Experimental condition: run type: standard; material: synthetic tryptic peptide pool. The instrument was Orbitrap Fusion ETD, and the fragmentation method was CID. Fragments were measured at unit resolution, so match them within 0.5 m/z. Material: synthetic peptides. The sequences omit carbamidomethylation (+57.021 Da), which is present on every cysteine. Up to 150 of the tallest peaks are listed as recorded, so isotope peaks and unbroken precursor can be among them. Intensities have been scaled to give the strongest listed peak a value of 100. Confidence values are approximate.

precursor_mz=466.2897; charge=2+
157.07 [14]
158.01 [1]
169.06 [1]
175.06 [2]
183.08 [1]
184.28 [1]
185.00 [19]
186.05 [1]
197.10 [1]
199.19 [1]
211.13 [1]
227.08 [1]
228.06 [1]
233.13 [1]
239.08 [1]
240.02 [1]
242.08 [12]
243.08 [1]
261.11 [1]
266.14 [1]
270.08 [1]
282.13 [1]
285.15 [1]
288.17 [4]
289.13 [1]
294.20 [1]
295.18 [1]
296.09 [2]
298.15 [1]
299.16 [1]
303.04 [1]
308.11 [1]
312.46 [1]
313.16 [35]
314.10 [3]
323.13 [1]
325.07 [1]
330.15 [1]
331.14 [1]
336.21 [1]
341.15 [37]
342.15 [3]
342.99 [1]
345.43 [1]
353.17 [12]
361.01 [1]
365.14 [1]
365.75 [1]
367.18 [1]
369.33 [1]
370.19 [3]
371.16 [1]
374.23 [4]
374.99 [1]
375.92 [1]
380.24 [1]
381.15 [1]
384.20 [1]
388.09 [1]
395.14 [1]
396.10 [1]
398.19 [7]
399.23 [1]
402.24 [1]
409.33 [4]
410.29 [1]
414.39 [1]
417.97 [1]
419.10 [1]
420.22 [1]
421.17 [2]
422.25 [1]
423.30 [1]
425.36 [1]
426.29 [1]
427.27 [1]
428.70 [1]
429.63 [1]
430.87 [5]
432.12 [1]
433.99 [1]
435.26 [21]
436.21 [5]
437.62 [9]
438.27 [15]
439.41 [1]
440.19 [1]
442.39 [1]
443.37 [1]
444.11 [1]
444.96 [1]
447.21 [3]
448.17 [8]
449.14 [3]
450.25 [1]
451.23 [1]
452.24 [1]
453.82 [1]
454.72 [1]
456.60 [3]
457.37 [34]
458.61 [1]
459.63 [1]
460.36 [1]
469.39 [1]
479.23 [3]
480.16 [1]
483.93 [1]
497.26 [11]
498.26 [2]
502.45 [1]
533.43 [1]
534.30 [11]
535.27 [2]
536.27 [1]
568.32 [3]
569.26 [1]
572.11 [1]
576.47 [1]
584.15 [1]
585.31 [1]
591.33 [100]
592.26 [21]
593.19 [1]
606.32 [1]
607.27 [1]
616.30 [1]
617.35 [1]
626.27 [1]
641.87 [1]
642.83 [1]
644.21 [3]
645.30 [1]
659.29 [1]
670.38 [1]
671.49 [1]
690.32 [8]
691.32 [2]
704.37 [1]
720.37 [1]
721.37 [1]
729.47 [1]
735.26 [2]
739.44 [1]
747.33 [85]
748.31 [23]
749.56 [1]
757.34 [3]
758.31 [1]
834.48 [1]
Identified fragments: 175.06 = y1, 288.17 = y2, 435.26 = y3, 534.30 = y4, 591.33 = y5, 690.32 = y6, 747.33 = y7, 374.23 = y7++, 430.87 = y8++, 185.00 = b2, 242.08 = b3, 341.15 = b4, 398.19 = b5, 497.26 = b6, 644.21 = b7, 757.34 = b8, 479.23 = b6-H2O, 313.16 = a4, 370.19 = a5, 157.07 = a2 or y1-H2O, 457.37 = precursor-H2O++, 399.23 = b5 iso1, 436.21 = y3 iso1, 480.16 = b6-H2O iso1, 498.26 = b6 iso1, 535.27 = y4 iso1, 592.26 = y5 iso1, 645.30 = b7 iso1, 691.32 = y6 iso1, 748.31 = y7 iso1, 758.31 = b8 iso1
Ranking:
1) ALGVGVFLR [0.99]
Chemical formula: C44H74N12O10
Calculated monoisotopic mass: 930.5651 Da
Error: -0.3 ppm
Explained intensity: 77%
Bonds covered: 8 of 8
Measured neutral mass: 930.565 Da
Cleavage: one end was not made by the enzyme